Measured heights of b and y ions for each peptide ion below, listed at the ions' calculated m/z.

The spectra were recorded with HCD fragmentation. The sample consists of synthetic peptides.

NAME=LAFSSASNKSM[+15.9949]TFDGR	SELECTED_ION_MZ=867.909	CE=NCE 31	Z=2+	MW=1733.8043
# mz,abundance,annotation
175.1190,233,y1
185.1284,400,b2
232.1404,999,y2
332.1969,133,b3
347.1674,233,y3
419.2289,100,b4
494.2358,200,y4
595.2834,200,y5
615.2826,100,y11^2
658.7986,133,y12^2
702.3146,400,y13^2
742.3188,133,y6
775.8488,433,y14^2
811.3674,300,y15^2
829.3509,300,y7
957.4459,133,y8
1071.4888,133,y9
1158.5208,366,y10
1229.5579,200,y11
1316.5900,233,y12
1403.6219,233,y13
1503.6785,133,b14

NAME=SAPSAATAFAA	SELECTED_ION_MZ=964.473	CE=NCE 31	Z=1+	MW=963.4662
# mz,abundance,annotation
256.1292,999,b3
308.1605,276,y3
343.1612,121,b4
414.1983,482,b5
480.2453,138,y5
485.2354,603,b6
586.2831,655,b7
657.3203,672,b8
804.3887,586,b9
806.4043,551,y9
875.4258,190,b10

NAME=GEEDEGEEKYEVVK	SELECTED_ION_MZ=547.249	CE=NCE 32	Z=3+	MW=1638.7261
# mz,abundance,annotation
147.1128,250,y1
187.0713,639,b2
246.1812,180,y2
316.1139,50,b3
345.2496,80,y3
383.2289,20,y6^2
431.1409,30,b4
447.7502,50,y7^2
474.2922,60,y4
512.2715,20,y8^2
540.7822,350,y9^2
560.1835,20,b5
605.3035,340,y10^2
637.3555,130,y5
662.8170,549,y11^2
727.3383,999,y12^2
765.4505,70,y6
894.4931,90,y7
1023.5357,30,y8
1080.5571,70,y9

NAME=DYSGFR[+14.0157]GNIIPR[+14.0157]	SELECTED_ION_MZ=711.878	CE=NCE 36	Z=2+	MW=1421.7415
# mz,abundance,annotation
189.1346,250,y1
279.0975,170,b2
286.1874,240,y2
366.1296,30,b3
399.2714,80,y3
456.2039,40,b8^2
500.8062,10,y8^2
512.3555,60,y4
512.7460,20,b9^2
572.8329,30,y10^2
626.3984,70,y5
654.3646,999,y11^2
683.4199,480,y6
740.3362,30,b6
911.4006,200,b8
1024.4846,330,b9
1137.5687,320,b10
1234.6215,20,b11

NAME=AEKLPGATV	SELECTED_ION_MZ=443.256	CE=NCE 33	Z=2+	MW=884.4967
# mz,abundance,annotation
118.0863,539,y1
201.0870,260,b2
219.1339,999,y2
290.1711,30,y3
329.1819,220,b3
442.2660,539,b4
444.2453,729,y5
539.3188,120,b5
557.3293,70,y6
596.3402,240,b6
667.3774,340,b7
685.4243,210,y7
768.4250,80,b8
814.4669,30,y8

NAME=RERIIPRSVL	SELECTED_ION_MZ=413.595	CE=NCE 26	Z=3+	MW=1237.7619
# mz,abundance,annotation
132.1019,387,y1
221.6297,591,b3^2
278.1717,71,b4^2
286.1510,102,b2
286.1818,51,y5^2
334.7137,133,b5^2
461.2907,61,b7^2
474.3035,41,y4
477.3164,204,y8^2
541.8376,61,y9^2
555.3362,61,b4
571.3562,999,y5
684.4403,173,y6
797.5244,245,y7